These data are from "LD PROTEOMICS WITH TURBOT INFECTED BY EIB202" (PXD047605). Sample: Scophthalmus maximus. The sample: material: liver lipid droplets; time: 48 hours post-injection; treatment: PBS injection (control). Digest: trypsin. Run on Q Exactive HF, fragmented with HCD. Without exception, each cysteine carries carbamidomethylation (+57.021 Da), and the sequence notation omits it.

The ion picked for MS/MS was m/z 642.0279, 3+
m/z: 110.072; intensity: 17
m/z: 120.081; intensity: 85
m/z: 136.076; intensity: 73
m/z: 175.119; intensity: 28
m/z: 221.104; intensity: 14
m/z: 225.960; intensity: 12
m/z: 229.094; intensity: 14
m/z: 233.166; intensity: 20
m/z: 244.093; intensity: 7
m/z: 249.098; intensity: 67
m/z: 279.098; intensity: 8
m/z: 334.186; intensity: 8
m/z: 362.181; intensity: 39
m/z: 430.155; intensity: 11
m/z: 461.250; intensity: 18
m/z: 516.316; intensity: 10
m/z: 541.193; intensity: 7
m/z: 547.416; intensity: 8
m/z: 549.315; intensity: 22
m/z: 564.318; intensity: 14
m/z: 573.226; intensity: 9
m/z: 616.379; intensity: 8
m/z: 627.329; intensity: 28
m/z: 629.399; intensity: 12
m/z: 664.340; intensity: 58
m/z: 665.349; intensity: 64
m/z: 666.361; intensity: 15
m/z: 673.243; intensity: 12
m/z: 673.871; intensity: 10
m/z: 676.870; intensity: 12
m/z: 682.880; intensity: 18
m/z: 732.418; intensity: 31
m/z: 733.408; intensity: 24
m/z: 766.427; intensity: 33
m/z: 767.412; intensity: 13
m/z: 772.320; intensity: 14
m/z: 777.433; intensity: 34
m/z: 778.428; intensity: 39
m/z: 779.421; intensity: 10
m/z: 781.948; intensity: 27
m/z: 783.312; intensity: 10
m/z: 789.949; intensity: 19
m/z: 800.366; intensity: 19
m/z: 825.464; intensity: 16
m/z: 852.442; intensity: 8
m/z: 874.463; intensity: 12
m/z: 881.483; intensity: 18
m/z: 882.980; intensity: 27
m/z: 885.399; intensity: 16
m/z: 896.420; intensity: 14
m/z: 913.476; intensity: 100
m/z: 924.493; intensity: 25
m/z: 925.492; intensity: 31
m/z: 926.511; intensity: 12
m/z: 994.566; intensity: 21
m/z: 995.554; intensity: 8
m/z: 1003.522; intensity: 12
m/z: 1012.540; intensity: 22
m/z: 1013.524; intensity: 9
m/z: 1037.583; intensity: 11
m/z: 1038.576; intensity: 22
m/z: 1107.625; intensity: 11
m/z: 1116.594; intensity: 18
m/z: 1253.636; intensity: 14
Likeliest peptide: [-17.0265]-QHIVVEQLLDHLDLIR
Match probability: 99%
Other possibilities: none close
Modified residues: cyclisation to pyroglutamate on the N-terminus; Molecular formula: C87H142N24O25; Calculated mass: 1923.0578 Da; Share of listed intensity explained: 31%; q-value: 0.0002; Stretches of unproven order: Q1-H2, E6-L8, D10-H11, D13-I15
Explained peaks: 175.119 y1, 516.316 y4, 629.399 y5, 881.483 y7, 994.566 y8, 682.880 y11^2+, 732.418 y12^2+, 781.948 y13^2+, 249.098 b2, 362.181 b3, 461.250 b4, 673.871 y11-H2O^2+, 913.476 b8-NH3, 221.104 a2, 334.186 a3, 110.072 H immonium
Probable second peptide in the scan: DQEGQDVLLFIDNIFR [z=3] - 244.093 b2, 430.155 b4, 549.315 y4, 664.340 y5, 673.243 b6, 885.399 b8, 924.493 y7, 1037.583 y8